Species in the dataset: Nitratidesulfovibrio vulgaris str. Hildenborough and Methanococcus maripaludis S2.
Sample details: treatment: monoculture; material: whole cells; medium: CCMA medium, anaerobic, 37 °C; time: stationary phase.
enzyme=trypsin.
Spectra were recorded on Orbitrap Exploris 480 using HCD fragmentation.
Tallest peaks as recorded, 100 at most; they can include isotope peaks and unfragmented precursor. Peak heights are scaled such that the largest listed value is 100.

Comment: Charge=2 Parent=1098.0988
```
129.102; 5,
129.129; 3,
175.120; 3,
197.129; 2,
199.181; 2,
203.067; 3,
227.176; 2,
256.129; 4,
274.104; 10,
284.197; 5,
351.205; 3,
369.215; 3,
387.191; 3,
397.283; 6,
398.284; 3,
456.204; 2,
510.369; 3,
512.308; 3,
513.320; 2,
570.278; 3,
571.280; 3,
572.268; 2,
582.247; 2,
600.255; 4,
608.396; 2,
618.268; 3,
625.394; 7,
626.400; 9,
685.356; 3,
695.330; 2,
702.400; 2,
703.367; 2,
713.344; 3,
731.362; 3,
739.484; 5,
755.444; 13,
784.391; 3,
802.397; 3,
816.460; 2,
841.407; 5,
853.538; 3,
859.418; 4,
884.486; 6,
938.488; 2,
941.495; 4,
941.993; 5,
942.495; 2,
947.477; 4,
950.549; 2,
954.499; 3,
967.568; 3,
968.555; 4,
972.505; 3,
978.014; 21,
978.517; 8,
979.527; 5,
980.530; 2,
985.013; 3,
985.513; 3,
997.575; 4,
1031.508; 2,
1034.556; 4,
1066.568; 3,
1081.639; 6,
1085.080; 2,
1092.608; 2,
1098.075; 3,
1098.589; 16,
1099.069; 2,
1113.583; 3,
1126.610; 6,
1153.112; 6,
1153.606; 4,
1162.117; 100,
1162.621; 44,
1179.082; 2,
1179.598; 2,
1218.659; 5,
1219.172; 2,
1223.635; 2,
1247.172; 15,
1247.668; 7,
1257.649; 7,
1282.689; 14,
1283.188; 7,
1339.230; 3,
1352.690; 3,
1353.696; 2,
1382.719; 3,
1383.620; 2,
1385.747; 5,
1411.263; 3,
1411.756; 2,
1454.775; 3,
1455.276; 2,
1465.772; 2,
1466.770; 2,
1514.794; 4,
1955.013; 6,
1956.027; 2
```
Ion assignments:
129.102,y1-H2O
199.181,a2
227.176,b2
685.356,y6-H2O
703.367,y6
816.460,y7
941.495,y16^2
941.993,y16^2 isotope
942.495,y16^2 2nd isotope
985.013,y17^2
985.513,y17^2 isotope
1092.608,y9
1223.635,y10
1352.690,y11
1353.696,y11 isotope
1465.772,y12
1466.770,y12 isotope
Peptide matches: {"LISPVGYLEMIYLENNAKK": "90%"}
Formula: C101H163N23O29S
Theoretical neutral mass: 2194.1708 Da
Error: +5.6 ppm
Matched intensity: 9%
Cleavages seen: 8 of 18
Taxon: Methanococcus maripaludis
Another precursor seems to contribute: SDALSGSLAGIPGTLPETLEKMEIEPQLLER [z=3] - y1 175.120, b2 203.067, b3 274.104, b4 387.191, b8 731.362, y6 755.444, b9 802.397, b10 859.418, y7 884.486, b11 972.505, y8 997.575, y9 1126.610, y10 1257.649, y11 1385.747, y12 1514.794, y16 1955.013